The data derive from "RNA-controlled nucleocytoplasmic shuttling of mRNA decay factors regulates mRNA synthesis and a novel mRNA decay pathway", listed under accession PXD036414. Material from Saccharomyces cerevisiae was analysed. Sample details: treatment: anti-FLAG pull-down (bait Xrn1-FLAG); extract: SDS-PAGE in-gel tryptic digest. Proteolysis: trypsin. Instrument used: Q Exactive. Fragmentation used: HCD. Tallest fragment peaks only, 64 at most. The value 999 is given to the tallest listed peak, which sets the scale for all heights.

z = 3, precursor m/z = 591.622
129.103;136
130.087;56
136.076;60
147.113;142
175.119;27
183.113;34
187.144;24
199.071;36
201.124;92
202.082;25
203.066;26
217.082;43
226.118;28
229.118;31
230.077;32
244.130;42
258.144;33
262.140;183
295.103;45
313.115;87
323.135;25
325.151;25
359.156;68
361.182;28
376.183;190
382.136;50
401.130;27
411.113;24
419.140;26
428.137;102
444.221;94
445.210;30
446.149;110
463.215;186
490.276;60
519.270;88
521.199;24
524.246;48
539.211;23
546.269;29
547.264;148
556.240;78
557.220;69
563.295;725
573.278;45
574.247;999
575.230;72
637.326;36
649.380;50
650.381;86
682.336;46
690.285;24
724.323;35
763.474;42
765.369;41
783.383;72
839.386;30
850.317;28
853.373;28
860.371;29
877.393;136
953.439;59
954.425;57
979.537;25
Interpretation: M(ox)AHIVNTINTEEGAEK, probability 0.90
Formula: C73H121N21O28S; Theoretical neutral mass: 1771.8411 Da; Intensity explained: 13%; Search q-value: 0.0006; Precursor neutral mass: 1771.844 Da
Explained peaks: 147.113 [y1] | 877.393 [y8] | 546.269 [y10++] | 682.336 [b6] | 783.383 [b7] | 129.103 [y1-H2O] | 130.087 [y1-NH3] | 258.144 [y2-H2O] | 860.371 [y8-NH3] | 765.369 [b7-H2O]